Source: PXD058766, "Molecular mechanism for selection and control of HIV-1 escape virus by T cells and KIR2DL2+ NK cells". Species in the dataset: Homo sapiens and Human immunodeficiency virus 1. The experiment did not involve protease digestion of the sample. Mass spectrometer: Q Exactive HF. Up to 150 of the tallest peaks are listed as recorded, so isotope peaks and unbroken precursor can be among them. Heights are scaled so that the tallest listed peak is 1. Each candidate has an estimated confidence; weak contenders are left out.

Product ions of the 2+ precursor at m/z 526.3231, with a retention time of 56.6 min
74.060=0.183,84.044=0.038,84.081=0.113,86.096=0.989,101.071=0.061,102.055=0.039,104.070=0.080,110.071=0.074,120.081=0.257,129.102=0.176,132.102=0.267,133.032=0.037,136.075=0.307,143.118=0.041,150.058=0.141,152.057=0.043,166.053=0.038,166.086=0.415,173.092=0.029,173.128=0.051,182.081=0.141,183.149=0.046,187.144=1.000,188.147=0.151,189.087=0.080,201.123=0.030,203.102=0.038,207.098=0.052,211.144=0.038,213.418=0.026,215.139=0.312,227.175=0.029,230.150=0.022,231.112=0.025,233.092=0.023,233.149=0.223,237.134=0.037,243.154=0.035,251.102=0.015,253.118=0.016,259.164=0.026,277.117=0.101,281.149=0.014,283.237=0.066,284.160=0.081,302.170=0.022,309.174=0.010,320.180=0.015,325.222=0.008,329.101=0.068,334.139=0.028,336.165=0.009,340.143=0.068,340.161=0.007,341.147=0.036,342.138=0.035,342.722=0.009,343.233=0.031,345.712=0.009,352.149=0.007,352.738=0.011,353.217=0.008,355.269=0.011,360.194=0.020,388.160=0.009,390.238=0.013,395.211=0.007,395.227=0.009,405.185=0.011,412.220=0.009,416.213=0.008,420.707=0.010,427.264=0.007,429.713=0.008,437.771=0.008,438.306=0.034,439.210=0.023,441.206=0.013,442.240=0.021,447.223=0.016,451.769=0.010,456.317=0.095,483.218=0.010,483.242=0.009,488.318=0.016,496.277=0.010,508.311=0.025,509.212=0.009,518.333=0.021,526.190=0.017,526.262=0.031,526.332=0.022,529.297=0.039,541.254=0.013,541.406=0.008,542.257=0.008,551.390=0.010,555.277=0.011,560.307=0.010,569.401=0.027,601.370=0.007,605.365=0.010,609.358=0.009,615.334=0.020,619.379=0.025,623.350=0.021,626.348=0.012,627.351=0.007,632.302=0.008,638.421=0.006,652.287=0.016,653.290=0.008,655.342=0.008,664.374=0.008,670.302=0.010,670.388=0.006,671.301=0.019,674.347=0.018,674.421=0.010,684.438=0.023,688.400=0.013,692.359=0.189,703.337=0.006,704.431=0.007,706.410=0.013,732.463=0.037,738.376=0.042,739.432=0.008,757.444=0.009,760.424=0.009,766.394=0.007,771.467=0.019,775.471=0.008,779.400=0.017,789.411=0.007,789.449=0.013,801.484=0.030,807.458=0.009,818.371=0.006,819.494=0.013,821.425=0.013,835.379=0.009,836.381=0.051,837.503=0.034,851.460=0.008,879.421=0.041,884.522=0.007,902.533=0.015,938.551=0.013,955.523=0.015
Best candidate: ITKIIYSTL [99%]
Error: -0.8 ppm | Share of listed intensity explained: 53% | Backbone bonds with an ion: 8 of 8 | Source protein: Mitochondrial outer membrane protein SLC25A46 (SLC25A46, Q96AG3) | Location: 405-413
Peaks accounted for: {"132.102": "y1", "233.149": "y2", "320.180": "y3", "483.242": "y4", "837.503": "y7", "938.551": "y8", "215.139": "b2", "343.233": "b3", "456.317": "b4", "569.401": "b5", "732.463": "b6", "819.494": "b7", "302.170": "y3-H2O", "325.222": "b3-H2O", "438.306": "b4-H2O", "551.390": "b5-H2O", "801.484": "b7-H2O", "902.533": "b8-H2O", "451.769": "b8-H2O^2", "187.144": "a2", "541.406": "a5", "189.087": "int(ST)", "227.175": "int(II)", "230.150": "int(TK)", "233.092": "int(YS-H2O)", "251.102": "int(YS)", "334.139": "int(YST-H2O)", "352.149": "int(YST)", "355.269": "int(KII)", "390.238": "int(IIY)", "518.333": "int(KIIY)", "74.060": "T immonium", "84.081": "K-NH3 immonium", "86.096": "L/I immonium", "136.075": "Y immonium", "188.147": "a2 isotope"}